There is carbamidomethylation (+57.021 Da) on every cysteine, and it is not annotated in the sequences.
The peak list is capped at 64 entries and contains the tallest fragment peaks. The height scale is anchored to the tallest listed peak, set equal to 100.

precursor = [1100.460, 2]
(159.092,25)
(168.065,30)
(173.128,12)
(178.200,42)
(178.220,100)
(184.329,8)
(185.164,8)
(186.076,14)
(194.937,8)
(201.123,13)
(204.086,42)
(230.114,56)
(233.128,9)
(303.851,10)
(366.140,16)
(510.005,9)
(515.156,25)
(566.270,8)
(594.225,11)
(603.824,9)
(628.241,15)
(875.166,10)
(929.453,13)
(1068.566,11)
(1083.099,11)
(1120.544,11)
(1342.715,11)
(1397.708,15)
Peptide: (pyro)-QCQDLGTFTENMVVFGCPN - 0.60
Measured neutral mass: 2198.905 Da
Peak identities:
ion	m/z
y2	230.114
b4	515.156
y5	594.225
b5	628.241

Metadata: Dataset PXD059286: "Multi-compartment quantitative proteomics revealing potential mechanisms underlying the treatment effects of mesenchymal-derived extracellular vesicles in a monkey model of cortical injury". Sample: Macaca mulatta. Sample details: material: depleted plasma; health: cortical injury of primary motor cortex; time: 14 days after injury (before second infusion). Enzyme: trypsin. Fragment spectra were generated by HCD and measured on Orbitrap Fusion Lumos.